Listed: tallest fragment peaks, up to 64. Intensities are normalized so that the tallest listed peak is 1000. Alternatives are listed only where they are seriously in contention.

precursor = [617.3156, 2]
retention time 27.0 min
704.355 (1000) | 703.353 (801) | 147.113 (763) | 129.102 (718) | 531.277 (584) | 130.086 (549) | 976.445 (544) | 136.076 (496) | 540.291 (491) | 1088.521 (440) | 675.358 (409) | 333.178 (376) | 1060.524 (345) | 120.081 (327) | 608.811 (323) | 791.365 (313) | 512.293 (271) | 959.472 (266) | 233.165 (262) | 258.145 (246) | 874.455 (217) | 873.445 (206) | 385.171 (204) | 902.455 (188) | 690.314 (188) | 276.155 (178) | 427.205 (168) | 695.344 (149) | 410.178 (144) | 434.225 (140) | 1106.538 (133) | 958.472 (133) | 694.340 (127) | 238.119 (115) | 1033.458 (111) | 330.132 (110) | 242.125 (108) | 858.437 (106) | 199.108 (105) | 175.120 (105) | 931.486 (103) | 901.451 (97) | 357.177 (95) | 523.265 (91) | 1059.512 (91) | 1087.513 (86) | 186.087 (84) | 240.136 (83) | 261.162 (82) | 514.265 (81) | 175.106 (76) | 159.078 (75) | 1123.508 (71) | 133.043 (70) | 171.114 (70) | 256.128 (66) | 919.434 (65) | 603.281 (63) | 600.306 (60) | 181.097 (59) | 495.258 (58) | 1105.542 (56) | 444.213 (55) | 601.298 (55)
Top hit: (fo)-GRGQIYPTGEK
Certainty: moderate, 80%
Could also be: none close
Neutral mass: 1232.617 Da
Peak labels:
y1: 147.11
y2: 276.16
y3: 333.18
y4: 434.23
y5: 531.28
y6: 694.34
b2: 242.13
b4: 427.21
b5: 540.29
b6: 703.35
b8: 901.45
b9: 958.47
b10: 1087.51
y1-H2O: 129.10
y1-NH3: 130.09
y2-H2O: 258.15
b4-NH3: 410.18
b5-NH3: 523.27
a5: 512.29
a6: 675.36
internal-TG: 159.08
internal-PT-CO: 171.11
internal-PT-H2O: 181.10
internal-GQ: 186.09
internal-PT: 199.11
internal-PTG-H2O: 238.12
internal-PTG: 256.13
internal-PTGE: 385.17
immonium Y: 136.08

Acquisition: Recorded for this sample: organism: Undaria pinnatifida; medium: Provasoli enriched seawater; extract: acid-extracted histones, in-gel trypsin digest; method: Orbitrap Astral, data-dependent acquisition. Proteolytic enzyme: trypsin. MS/MS fragmentation: HCD.